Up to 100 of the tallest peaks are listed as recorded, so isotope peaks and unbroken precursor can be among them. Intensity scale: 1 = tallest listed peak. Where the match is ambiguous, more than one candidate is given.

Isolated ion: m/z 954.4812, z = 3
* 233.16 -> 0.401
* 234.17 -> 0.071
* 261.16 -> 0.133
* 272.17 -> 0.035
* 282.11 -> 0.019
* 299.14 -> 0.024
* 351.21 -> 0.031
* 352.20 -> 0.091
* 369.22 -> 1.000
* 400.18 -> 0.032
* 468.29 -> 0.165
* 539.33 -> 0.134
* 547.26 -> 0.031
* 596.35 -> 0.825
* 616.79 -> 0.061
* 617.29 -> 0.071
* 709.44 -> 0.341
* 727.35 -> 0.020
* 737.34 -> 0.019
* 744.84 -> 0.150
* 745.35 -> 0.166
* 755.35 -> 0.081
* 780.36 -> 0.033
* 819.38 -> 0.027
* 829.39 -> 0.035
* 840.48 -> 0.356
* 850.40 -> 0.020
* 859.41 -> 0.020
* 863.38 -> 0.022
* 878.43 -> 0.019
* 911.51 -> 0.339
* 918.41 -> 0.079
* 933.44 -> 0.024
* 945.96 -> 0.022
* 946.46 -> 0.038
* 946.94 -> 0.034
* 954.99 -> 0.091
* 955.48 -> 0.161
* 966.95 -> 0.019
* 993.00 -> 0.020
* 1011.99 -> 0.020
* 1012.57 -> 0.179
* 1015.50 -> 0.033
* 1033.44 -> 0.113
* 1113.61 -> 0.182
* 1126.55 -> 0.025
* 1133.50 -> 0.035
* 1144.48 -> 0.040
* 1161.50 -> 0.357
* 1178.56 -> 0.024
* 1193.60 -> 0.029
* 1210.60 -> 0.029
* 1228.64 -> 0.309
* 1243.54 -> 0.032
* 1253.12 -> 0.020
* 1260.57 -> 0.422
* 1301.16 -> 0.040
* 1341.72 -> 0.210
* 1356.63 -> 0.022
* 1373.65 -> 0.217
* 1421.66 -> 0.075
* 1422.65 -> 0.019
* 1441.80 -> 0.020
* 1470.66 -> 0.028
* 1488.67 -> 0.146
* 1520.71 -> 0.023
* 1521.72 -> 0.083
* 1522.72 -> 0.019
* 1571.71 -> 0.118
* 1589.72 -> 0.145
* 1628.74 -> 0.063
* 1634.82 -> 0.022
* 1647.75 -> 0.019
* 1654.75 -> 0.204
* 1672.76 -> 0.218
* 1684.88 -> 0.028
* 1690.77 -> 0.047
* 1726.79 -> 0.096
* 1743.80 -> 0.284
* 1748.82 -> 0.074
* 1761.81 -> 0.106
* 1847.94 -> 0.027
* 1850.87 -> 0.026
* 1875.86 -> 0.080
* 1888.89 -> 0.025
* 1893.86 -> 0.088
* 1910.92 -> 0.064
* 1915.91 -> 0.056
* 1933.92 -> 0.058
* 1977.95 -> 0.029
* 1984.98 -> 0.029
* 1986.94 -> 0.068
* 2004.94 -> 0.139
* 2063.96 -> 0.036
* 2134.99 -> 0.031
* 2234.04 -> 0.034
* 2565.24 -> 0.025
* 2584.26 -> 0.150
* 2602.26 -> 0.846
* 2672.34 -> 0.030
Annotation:
ion	m/z
a(2)+	233.16
a(2)+ M+1	234.17
b(2)+	261.16
y(2)+	272.17
internal PSN	299.14
y(3)-H2O+	351.21
y(3)-NH3+	352.20
y(3)+	369.22
internal PSNT	400.18
y(4)+	468.29
y(5)+	539.33
y(6)+	596.35
y(7)+	709.44
y(8)+	840.48
b(8)+	878.43
y(9)+	911.51
b(17)-H2O++	966.95
y(10)+	1012.57
b(9)+	1015.50
y(11)+	1113.61
b(10)+	1178.56
y(12)-H2O+	1210.60
y(12)+	1228.64
y(24)++	1301.16
y(13)+	1341.72
b(12)+	1421.66
b(13)+	1520.71
b(15)+	1748.82
b(17)-NH3+	1933.92
b(18)-NH3+	2004.94
b(19)-H2O+	2134.99
y(24)-NH3+	2584.26
Top candidate: FIPSNTFAHYDQVLDTTAMLGAVPPR (confidence 99%)
PTMs: none | Chemical formula: C130H197N33O38S | Theoretical neutral mass: 2860.4218 Da | Matched intensity: 49% | Backbone bonds with an ion: 17 of 25 | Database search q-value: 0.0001 | Precursor neutral mass: 2860.422 Da | Residues the ladder does not order: F1-I2, P3-A8, D11-Q12, P25-R26

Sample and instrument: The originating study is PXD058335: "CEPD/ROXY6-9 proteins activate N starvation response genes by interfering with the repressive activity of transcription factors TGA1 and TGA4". Species of origin: Arabidopsis thaliana. Sample details: strain: Col-0; material: root; treatment: biotin 150 µM, 1 h; extract: streptavidin pull-down of biotinylated proteins. Protease used: trypsin. Acquisition instrument: Q Exactive HF. Where isotope peaks gave a fragment's charge, it was converted to its singly charged m/z.